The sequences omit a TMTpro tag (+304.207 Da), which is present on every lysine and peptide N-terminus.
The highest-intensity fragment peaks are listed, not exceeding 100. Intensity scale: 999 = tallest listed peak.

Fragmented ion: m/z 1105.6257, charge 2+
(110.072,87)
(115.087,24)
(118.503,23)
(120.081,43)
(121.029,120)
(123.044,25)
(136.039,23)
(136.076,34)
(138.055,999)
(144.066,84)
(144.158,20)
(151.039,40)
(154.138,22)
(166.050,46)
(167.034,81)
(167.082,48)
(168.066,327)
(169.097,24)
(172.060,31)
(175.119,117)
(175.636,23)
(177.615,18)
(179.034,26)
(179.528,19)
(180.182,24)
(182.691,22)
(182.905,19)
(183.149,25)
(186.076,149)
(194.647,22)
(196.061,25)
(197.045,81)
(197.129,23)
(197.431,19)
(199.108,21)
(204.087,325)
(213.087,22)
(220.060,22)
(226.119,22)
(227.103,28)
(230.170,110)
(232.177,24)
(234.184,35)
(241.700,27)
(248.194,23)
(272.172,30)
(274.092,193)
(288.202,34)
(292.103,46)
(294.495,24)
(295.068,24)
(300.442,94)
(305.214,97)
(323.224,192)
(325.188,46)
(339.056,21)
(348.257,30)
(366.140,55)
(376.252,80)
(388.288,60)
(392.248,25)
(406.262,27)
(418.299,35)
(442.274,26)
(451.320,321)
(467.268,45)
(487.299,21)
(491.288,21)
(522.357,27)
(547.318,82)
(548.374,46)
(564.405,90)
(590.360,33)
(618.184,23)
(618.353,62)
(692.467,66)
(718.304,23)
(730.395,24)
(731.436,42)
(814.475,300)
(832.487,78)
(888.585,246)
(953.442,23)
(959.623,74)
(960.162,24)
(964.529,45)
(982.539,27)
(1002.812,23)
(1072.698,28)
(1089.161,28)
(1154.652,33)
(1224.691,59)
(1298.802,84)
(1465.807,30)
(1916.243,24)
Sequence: AGNALT[+79.9663]PELAPVQIK (99%)
Modifications: phosphorylation on T6 | Molecular formula: C84[13C]14H167N20[15N]4O30P | Calculated mass: 2209.2369 Da | Precursor error: -0.0 ppm | Intensity explained: 27% | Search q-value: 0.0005 | Protein match: TCF3 fusion partner (TFPT, P0C1Z6) | Location: 202-216 | Residues whose order the peaks leave open: G2-N3, P7-E8, P11-V12
Peaks accounted for:
| m/z | ion |
|---|---|
| 451.32 | y1 |
| 814.48 | b6-H3PO4 |
| 888.59 | y5 |
| 305.21 | intact tag |
| 564.41 | y2 |
| 1298.80 | y9 |
| 547.32 | b3 |
| 376.25 | b1 |
| 959.62 | y6 |
| 692.47 | y3 |
| 618.35 | b4 |
| 1224.69 | b10-H3PO4 |
| 366.14 | int. ALT[+79.9663] |
| 325.19 | int. PVQ |
| 731.44 | b5 |
| 590.36 | a4 |
| 348.26 | a1 |
| 1072.70 | y7 |

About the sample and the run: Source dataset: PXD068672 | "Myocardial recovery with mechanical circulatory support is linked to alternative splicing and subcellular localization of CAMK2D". In terms of species, the sample is from Homo sapiens. Experimental condition: material: left ventricular myocardium. Protease for the digest: trypsin. The measurements were made on Q Exactive HF-X. Note that fragments of known charge are reported as if singly charged.